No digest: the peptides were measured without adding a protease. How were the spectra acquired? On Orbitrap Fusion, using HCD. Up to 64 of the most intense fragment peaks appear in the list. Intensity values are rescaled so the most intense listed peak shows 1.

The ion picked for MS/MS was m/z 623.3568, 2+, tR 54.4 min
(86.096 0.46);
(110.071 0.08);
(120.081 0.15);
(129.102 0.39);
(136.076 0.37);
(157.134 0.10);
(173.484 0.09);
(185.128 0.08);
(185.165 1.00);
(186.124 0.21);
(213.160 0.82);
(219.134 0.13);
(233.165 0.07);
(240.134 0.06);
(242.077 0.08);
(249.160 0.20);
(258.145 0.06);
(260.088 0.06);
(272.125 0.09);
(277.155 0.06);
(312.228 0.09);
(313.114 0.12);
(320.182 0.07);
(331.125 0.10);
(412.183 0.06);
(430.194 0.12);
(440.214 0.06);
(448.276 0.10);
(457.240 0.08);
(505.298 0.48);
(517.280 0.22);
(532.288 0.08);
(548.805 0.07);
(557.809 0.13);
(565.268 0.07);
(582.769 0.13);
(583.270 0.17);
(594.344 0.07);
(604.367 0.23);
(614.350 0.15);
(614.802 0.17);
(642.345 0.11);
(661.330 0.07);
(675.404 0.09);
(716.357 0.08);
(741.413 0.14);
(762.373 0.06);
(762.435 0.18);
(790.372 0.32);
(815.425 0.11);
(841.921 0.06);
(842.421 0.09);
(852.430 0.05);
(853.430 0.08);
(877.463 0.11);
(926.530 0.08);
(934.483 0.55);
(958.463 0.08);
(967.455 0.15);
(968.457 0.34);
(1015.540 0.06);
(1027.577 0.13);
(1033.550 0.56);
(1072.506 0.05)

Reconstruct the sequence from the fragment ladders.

With m/z 623.3568 and charge 2+, the precursor has a neutral mass of 1244.699 Da.

Reading the y ions from the C-terminus, with water plus a proton (19.018) as the start:
y2 219.134: +200.116 = a gap (could be L/I + S, or T + V, in either order)
y3 320.182: +101.048 = T
y4 448.276: +128.094 = K
y5 505.298: +57.022 = G
y6 604.367: +99.069 = V
y7 675.404: +71.037 = A
y8 762.435: +87.031 = S
y9 877.463: +115.028 = D
y10 934.483: +57.020 = G
y11 1033.550: +99.067 = V
End of the y ladder to MH+: 212.16 = a gap (could be L/I + V, in either order)

With a proton (1.007) as the starting point, the b ladder from the N-terminus reads:
b2 213.160: +212.153 = a gap (could be L/I + V, in either order)
b3 312.228: +99.068 = V
b 642.345: +330.117 = a gap, left open
b 741.413: +99.068 = V
b 926.530: +185.117 = a gap (could be G + K, in either order)
b 1027.577: +101.047 = T
Mass difference, last b ion to MH+ minus H2O: 200.12 = a gap (could be L/I + S, or T + V, in either order)

Together the steps give [212.153 Da]VGDSAVGKT[200.116 Da], with each open stretch written as its mass.

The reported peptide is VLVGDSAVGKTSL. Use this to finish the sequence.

212.153 Da is VL, whose residues add up to 212.152.
200.116 Da is SL, whose residues add up to 200.116.
Its calculated mass is 1244.698 Da, and the precursor gives 1244.699.

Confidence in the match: 0.99
Annotated peaks:
- y2+, 219.134
- y3+, 320.182
- y4+, 448.276
- y5+, 505.298
- y6+, 604.367
- y7+, 675.404
- y8+, 762.435
- y9+, 877.463
- y10+, 934.483
- y11+, 1033.550
- y11++, 517.280
- b2+, 213.160
- b3+, 312.228
- b7+, 642.345
- b8+, 741.413
- b10+, 926.530
- b11+, 1027.577
- b12++, 557.809
- y11-H2O+, 1015.540
- b12-H2O++, 548.805
- a2+, 185.165
- precursor-H2O++, 614.350
- int GK, 186.124
- int SAV-H2O, 240.134
- int GDS-H2O, 242.077
- int SAV, 258.145
- int GDS, 260.088
- int VGD, 272.125
- int GDSA, 331.125
- immonium L/I, 86.096
Likely co-fragmented peptide: RIFDEEPANGV (2+, m/z 623.81): y5+ 457.240, b4+ 532.288, b5+ 661.330, b6+ 790.372, b8+ 958.463, b9+ 1072.506